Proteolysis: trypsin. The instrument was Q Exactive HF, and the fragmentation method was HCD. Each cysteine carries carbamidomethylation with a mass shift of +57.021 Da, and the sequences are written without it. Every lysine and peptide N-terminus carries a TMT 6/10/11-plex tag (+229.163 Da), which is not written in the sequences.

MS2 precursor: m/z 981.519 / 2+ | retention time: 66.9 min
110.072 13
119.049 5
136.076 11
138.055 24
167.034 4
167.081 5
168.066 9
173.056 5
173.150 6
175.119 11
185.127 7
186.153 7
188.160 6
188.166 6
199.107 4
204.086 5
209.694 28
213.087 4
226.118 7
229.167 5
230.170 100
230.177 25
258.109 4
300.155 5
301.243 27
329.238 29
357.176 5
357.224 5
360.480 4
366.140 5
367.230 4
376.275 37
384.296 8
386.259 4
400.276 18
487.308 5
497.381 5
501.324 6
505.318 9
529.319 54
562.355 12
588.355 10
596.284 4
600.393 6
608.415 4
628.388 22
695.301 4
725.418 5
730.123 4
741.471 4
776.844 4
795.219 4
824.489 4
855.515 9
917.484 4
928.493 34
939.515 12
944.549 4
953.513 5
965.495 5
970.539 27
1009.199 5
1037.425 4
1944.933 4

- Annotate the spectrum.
  230.170 (intact tag); 529.319 (b3+); 376.275 (y1+); 928.493 (y6-CH4SO+); 329.238 (b1+); 301.243 (a1+); 970.539 (b7+); 628.388 (b4+); 400.276 (b2+); 588.355 (y3-CH4SO+); 855.515 (b6+); 505.318 (y2+); 600.393 (a4+); 501.324 (a3+); 300.155 (internal AEV); 487.308 (y2-H2O+); 953.513 (b7-NH3+); 741.471 (b5+)

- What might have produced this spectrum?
  VAEVLNDPENM[Oxidation]EK (very high)

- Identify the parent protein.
  Kinesin light chain 1 (KLC1, Q07866), residues 506 to 518.

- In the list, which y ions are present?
  y1 and y2.

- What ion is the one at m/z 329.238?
  The m/z 329.238 peak is b1+, meaning the first residue (V), charge 1+.

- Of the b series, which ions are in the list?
  b1, b2, b3, b4, b5, b6 and b7.